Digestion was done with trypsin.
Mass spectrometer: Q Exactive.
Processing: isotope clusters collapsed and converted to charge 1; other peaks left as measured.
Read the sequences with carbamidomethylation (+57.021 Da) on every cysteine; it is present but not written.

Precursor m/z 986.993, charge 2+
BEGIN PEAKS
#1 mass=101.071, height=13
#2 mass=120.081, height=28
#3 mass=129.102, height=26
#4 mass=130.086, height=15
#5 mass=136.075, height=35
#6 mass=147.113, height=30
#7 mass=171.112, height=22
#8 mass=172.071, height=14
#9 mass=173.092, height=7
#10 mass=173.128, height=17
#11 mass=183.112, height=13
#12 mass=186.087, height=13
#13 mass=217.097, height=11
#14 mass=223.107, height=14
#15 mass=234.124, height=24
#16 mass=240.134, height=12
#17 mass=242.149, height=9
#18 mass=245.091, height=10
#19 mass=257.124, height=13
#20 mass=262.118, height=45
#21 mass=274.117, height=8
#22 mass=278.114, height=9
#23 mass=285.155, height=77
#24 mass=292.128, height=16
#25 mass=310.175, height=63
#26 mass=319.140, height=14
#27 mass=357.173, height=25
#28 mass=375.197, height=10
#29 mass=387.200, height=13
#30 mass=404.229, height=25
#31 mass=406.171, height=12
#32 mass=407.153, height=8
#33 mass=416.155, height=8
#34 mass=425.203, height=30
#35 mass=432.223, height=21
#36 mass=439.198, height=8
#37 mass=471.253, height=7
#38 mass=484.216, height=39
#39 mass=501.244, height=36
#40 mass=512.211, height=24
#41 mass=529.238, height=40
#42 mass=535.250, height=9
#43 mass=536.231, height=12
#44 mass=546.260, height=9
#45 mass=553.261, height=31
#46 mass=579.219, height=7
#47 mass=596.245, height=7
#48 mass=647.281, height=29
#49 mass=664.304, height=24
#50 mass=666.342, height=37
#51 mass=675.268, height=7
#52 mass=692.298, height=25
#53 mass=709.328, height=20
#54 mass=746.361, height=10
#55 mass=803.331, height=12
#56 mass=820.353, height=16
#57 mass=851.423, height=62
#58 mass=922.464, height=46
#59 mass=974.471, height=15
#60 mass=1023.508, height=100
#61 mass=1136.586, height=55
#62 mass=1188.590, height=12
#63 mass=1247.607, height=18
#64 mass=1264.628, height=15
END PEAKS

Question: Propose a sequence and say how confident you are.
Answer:
* LGNFNYQITAGQLQDYK - 99%

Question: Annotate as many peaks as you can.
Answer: 1023.508 is y(9), 285.155 is b(3), 310.175 is y(2), 851.423 is y(7), 1136.586 is y(10), 922.464 is y(8), 262.118 is int. NF, 529.238 is b(5)-NH3, 666.342 is y(5), 136.075 is immonium Y, 553.261 is y(4), 147.113 is y(1), 425.203 is y(3), 120.081 is immonium F, 129.102 is y(1)-H2O, 404.229 is a(4), 692.298 is b(6)-NH3, 357.173 is int. LQD, 234.124 is int. NF-CO, 171.112 is b(2), 432.223 is b(4), 709.328 is b(6), 292.128 is int. YQ, 820.353 is b(7)-NH3, 130.086 is y(1)-NH3, 319.140 is int. GNF, 172.071 is int. GN, 257.124 is int. AGQ, 101.071 is immonium Q, 186.087 is int. GQ, 406.171 is int. NYQ, 536.231 is y(4)-NH3, 278.114 is int. NY, 546.260 is b(5), 242.149 is int. QI, 535.250 is y(4)-H2O, 407.153 is int. QDY, 173.092 is int. TA